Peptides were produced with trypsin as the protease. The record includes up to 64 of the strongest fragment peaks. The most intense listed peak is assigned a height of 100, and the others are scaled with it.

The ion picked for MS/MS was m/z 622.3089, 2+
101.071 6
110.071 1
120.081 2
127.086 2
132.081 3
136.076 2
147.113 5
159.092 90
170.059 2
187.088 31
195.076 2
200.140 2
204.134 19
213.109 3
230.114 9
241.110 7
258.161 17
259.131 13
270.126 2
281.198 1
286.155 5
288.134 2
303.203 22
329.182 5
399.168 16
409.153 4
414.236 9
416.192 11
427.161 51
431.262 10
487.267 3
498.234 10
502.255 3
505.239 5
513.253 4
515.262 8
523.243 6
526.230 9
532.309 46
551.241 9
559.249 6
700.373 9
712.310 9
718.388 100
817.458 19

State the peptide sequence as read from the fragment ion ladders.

For the precursor at m/z 622.3089 in charge state 2+, the neutral mass is 1242.603 Da.

Reading from the C-terminal end, the y series starts at water plus a proton (19.018):
y1 147.113: +128.095 = K
y2 204.134: +57.021 = G
y3 303.203: +99.069 = V
y4 431.262: +128.059 = Q
y5 532.309: +101.047 = T
y6 718.388: +186.079 = W
y7 817.458: +99.070 = V
Delta (MH+ - last y): 426.15 = a gap of unknown composition

For the b series, read from the N-terminus and start from a proton (1.007):
b(n) 427.161: +426.154 = a gap of unknown composition
b(n) 526.230: +99.069 = V
b(n) 712.310: +186.080 = W

These singly charged ions give only part of the sequence: <gap 426.154>VWTQVGK.

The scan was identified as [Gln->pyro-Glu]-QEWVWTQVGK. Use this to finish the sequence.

[Gln->pyro-Glu]-QEW weighs 426.154, for the gap of 426.154.
Its calculated mass is 1242.603 Da, and the precursor gives 1242.603.

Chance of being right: 99%
Peak labels:
imm Q: 101.071
y1: 147.113
imm W: 159.092
y2: 204.134
int(TQ): 230.114
int(WV-CO): 258.161
int(WT-H2O): 270.126
int(WV): 286.155
int(WT): 288.134
y3: 303.203
int(TQV): 329.182
a3: 399.168
b3-H2O: 409.153
y4-NH3: 414.236
int(WTQ): 416.192
b3: 427.161
y4: 431.262
a4: 498.234
int(VWTQ): 515.262
b4: 526.230
y5: 532.309
y6-H2O: 700.373
b5: 712.310
y6: 718.388
y7: 817.458